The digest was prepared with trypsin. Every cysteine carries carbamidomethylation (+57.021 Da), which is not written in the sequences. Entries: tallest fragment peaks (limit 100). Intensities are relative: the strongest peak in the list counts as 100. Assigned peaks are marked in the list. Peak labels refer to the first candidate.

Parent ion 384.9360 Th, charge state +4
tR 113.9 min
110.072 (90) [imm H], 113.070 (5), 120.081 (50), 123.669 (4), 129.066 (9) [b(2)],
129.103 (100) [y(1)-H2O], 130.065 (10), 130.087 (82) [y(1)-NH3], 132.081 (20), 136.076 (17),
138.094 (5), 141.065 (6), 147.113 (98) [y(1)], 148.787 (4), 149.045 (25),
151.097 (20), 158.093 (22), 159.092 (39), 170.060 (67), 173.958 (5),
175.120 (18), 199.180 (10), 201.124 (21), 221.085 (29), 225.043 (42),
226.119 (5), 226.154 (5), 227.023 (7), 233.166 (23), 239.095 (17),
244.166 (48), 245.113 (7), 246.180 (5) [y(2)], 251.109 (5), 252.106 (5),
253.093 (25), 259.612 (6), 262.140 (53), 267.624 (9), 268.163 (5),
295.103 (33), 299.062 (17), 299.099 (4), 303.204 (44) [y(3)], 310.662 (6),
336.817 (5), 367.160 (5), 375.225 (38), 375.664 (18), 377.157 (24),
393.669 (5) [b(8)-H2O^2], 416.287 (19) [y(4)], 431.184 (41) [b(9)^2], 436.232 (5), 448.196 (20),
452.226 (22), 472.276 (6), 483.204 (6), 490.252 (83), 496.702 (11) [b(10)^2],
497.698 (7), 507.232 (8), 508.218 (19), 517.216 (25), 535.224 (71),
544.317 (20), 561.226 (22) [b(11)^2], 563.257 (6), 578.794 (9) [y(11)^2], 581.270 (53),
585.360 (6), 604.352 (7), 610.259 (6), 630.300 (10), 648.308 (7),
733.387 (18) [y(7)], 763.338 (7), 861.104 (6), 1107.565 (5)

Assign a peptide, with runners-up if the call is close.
{"GADHSAQHGMELGVK": "99%"}

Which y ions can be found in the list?
y1, y2, y3, y4, y7 and y11.